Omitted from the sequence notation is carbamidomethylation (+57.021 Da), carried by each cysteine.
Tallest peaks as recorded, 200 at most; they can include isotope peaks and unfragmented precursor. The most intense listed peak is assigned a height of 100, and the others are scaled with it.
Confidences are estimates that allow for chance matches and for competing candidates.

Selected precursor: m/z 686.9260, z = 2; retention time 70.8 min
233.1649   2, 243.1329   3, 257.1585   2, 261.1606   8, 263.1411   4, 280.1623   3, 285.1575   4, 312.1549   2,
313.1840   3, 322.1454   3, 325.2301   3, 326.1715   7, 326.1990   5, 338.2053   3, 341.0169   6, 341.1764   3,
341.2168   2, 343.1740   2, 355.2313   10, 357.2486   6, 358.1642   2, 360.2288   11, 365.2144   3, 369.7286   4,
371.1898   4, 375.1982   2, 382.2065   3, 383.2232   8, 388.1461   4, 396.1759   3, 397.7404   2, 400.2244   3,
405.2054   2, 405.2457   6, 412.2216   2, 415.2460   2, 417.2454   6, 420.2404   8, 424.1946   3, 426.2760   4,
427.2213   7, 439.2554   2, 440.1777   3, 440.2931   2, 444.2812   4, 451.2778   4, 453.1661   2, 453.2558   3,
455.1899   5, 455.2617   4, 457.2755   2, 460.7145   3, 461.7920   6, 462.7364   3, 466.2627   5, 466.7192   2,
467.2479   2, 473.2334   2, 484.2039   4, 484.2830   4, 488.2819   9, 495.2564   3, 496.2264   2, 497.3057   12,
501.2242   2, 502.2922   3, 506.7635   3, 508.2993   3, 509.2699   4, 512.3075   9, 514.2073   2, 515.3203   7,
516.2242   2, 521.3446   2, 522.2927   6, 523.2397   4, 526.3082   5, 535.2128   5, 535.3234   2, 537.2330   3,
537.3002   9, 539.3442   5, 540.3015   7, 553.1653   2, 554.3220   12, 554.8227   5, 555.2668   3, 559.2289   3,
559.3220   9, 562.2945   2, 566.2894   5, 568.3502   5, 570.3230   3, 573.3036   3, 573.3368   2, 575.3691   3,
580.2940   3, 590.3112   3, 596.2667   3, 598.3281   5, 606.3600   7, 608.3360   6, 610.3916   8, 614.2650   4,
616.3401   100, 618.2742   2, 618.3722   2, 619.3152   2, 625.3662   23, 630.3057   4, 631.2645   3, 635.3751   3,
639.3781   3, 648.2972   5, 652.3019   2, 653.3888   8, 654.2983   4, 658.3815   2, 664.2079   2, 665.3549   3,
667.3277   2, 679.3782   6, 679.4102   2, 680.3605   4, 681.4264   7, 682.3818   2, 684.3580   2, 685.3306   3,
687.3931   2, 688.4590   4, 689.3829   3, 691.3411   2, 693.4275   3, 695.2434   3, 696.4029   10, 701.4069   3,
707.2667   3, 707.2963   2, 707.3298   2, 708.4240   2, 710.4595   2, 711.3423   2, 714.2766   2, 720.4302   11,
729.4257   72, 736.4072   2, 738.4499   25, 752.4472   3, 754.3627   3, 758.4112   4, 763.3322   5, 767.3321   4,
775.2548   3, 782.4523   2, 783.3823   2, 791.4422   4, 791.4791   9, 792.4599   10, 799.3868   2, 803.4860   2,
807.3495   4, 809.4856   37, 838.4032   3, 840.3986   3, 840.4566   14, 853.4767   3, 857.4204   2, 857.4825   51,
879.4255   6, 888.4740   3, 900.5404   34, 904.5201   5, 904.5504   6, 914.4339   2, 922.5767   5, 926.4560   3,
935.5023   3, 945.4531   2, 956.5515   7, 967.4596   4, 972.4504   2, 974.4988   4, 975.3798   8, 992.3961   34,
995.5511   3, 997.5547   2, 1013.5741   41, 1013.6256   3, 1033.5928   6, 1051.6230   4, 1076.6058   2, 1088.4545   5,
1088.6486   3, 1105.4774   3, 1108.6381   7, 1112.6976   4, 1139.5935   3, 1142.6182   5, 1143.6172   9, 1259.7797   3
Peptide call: IFVLPDLTLITK
Confidence in the match: 90%
Mods: none; Monoisotopic mass: 1371.8377 Da; Mass error: -0.2 ppm; Share of listed intensity explained: 5%; Backbone bonds with an ion: 4 of 11; Precursor neutral mass: 1371.837 Da
Labelled peaks: 233.16 a2, 261.16 b2, 360.23 b3, 803.49 y7, 900.54 y8, 1013.63 y9, 1112.70 y10

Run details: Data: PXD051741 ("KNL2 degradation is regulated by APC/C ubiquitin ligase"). The sample analysed here came from Arabidopsis thaliana. Experimental condition: extract: IgG bead affinity purification, in-gel tryptic digest. The digesting enzyme was trypsin. Acquired on maXis.